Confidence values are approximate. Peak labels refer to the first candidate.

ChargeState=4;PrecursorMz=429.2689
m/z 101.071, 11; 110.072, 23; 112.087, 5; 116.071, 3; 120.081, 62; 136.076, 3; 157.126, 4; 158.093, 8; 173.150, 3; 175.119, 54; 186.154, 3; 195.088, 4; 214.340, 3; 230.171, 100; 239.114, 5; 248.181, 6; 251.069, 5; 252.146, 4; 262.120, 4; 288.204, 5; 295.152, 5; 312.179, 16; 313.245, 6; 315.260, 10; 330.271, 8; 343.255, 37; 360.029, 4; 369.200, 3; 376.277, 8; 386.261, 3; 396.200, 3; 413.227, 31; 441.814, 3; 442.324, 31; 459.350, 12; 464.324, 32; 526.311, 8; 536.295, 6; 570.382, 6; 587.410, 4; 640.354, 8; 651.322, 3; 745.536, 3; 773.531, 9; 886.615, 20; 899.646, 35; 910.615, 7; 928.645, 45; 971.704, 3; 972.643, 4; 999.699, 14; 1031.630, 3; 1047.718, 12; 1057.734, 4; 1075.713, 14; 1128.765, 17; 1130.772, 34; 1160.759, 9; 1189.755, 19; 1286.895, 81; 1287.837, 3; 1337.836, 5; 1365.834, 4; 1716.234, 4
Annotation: 175.119 is y1, 312.179 is y2, 413.227 is y3, 526.311 is y4, 640.354 is y5, 343.255 is b1, 442.324 is b2, 570.382 is b3, 464.324 is b4 2+, 158.093 is y1-NH3, 295.152 is y2-NH3, 396.200 is y3-NH3, 910.615 is b4-NH3, 315.260 is a1, 101.071 is immonium Q, 110.072 is immonium H, 112.087 is immonium R-NH3, 120.081 is immonium F, 230.171 is whole tag
Proposed peptide: (tmt)-IVQK(tmt)FNITHR 99%
Modifications: a TMT 6/10/11-plex tag on the N-terminus and a TMT 6/10/11-plex tag on K4; Theoretical neutral mass: 1713.0456 Da; Cleavages seen: 9 of 9; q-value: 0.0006; Organism: Homo sapiens; Neutral mass: 1713.046 Da; Order not fixed by the main ion series: none

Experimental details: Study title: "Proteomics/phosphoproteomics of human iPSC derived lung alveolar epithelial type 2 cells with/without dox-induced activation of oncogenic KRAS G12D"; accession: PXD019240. This one is from Homo sapiens. Protein digestion was performed with trypsin. Run on Q Exactive HF-X. The peak lists were processed by MaxQuant, which moves fragments of known charge to their 1+ m/z.